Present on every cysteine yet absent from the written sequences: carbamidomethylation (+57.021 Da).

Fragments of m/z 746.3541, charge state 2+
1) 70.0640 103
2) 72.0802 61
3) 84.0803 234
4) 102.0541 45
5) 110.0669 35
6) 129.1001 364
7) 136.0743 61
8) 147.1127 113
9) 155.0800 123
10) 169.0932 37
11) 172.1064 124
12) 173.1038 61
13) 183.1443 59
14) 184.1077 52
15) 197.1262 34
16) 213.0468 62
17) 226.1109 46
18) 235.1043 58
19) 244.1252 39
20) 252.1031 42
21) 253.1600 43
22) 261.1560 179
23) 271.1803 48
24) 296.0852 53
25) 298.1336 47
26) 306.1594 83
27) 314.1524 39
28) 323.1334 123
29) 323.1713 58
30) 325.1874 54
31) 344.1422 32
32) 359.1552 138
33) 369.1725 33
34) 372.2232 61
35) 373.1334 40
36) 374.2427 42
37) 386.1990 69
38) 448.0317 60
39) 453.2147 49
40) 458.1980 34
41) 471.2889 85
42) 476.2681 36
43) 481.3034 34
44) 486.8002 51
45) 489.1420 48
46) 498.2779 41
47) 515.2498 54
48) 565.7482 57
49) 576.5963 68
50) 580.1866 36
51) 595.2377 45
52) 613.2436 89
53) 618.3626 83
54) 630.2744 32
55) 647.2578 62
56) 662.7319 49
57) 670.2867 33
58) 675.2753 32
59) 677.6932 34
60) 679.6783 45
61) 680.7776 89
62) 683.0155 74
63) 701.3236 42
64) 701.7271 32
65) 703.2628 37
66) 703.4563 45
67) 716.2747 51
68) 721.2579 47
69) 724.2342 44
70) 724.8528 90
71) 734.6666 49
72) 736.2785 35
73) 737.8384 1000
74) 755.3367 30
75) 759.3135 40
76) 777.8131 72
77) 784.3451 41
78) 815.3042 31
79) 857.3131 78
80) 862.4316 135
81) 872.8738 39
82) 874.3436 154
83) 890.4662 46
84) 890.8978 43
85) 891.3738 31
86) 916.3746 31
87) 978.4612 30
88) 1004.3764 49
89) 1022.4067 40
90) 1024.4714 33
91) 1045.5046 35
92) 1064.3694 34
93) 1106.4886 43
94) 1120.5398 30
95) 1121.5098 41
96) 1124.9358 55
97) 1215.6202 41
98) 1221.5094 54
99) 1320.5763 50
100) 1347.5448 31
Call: (carb)-KVDEDEDFPLNK (85%)
PTMs: carbamylation on the N-terminus
Mass error: +3.2 ppm
Matched intensity: 44%
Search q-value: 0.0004
Protein: Uncharacterized protein (HFX_2807, I3R8C0)
Species: Haloferax mediterranei
Neutral mass: 1490.694 Da
Residues whose order the peaks leave open: none
Peak labels: 70.0640 -> Imm-P | 72.0802 -> Imm-V | 84.0803 -> Imm-K-NH3 | 102.0541 -> Imm-E | 147.1127 -> y1 | 172.1064 -> b1 | 244.1252 -> y2-NH3 | 261.1560 -> y2 | 271.1803 -> b2 | 325.1874 -> int. PLN | 369.1725 -> b3-NH3 | 374.2427 -> y3 | 386.1990 -> b3 | 471.2889 -> y4 | 515.2498 -> b4 | 613.2436 -> b5-NH3 | 618.3626 -> y5 | 630.2744 -> b5 | 737.8384 -> prec-NH3++ | 759.3135 -> b6 | 857.3131 -> b7-NH3 | 862.4316 -> y7 | 874.3436 -> b7 | 1004.3764 -> b8-NH3 | 1106.4886 -> y9 | 1221.5094 -> y10 | 1320.5763 -> y11

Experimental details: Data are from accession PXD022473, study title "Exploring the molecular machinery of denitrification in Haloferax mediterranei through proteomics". The sample comes from Haloferax mediterranei ATCC 33500. Conditions of this sample: strain: R-4 (ATCC 33500); material: membrane fraction (detergent micelles); genotype: wild type; treatment: anaerobic with 50 mM nitrate (denitrifying); time: 6 days anaerobic incubation; medium: 20% salt water with 0.5% yeast extract; extract: Triton X-100 solubilised membrane proteins; method: reversed-phase peptide LC, positive ESI QTOF, Auto MS/MS. Digestion: trypsin. Acquired with CID fragmentation.